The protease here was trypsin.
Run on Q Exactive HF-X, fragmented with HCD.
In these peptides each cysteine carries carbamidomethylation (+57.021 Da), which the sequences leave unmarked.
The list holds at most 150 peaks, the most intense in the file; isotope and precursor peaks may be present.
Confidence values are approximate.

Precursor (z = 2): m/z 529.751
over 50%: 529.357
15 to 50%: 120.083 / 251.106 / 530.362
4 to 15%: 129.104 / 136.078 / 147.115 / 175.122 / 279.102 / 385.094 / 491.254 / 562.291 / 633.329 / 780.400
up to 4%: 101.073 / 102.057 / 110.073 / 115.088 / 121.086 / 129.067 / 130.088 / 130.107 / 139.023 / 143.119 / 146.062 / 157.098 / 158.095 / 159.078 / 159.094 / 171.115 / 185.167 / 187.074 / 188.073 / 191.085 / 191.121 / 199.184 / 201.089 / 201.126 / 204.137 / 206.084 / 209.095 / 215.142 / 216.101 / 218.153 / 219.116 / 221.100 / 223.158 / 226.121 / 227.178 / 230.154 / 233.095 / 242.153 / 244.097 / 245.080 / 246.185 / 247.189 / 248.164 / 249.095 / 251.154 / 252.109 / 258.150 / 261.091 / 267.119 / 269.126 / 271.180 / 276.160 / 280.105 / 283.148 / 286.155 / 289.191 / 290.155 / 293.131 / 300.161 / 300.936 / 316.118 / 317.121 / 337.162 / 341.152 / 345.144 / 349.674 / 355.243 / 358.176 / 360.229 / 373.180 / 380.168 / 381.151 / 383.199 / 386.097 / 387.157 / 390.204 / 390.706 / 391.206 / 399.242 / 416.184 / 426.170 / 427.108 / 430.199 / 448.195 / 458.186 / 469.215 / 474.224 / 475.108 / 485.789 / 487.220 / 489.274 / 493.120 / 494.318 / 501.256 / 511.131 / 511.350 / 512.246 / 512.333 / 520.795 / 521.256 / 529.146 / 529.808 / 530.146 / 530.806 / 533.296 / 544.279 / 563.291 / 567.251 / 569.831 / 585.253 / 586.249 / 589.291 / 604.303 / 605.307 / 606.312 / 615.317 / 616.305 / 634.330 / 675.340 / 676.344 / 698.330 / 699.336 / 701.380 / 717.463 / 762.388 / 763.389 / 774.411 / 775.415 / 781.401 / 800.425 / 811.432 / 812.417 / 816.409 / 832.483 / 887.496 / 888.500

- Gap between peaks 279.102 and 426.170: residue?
  Here the gap is 147.068, a match for phenylalanine (F) with its residue mass of 147.068.

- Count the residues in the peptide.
  It has 9 residues.

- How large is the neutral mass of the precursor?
  Mass (neutral) 1057.487 Da, computed as (m/z − 1.00728) × 2.

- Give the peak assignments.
  102.057  immonium E
120.083  immonium F
121.086  immonium F isotope
129.104  y1-H2O
130.088  y1-NH3
130.107  y1-H2O isotope
136.078  immonium Y
147.115  y1
191.121  internal FA-CO
216.101  internal TN
219.116  internal FA
244.097  internal NE
251.106  a2
252.109  a2 isotope
258.150  y2-H2O
261.091  b2-H2O
276.160  y2
279.102  b2
280.105  b2 isotope
290.155  internal FAA
345.144  internal TNE
358.176  internal AATN
373.180  y3-NH3
390.204  y3
391.206  internal FAAT
416.184  internal ATNE
426.170  b3
474.224  y4-NH3
491.254  y4
544.279  y5-H2O
562.291  y5
563.291  y5 isotope
615.317  y6-H2O
616.305  y6-NH3
633.329  y6
634.330  y6 isotope
762.388  y7-H2O
763.389  y7-H2O isotope
780.400  y7
781.401  y7 isotope

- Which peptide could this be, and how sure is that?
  {"DYFAATNEK": "very strong"}
Further peaks fit a co-eluting peptide: M(+15.99)TAQHILVADEAAAK (3+, m/z 528.95): y2 218.153, b2 249.095, y3 289.191, y4 360.229, b4 448.195, y5 489.274, b5 585.253, y6 604.303, y7 675.340, y8 774.411, y9 887.496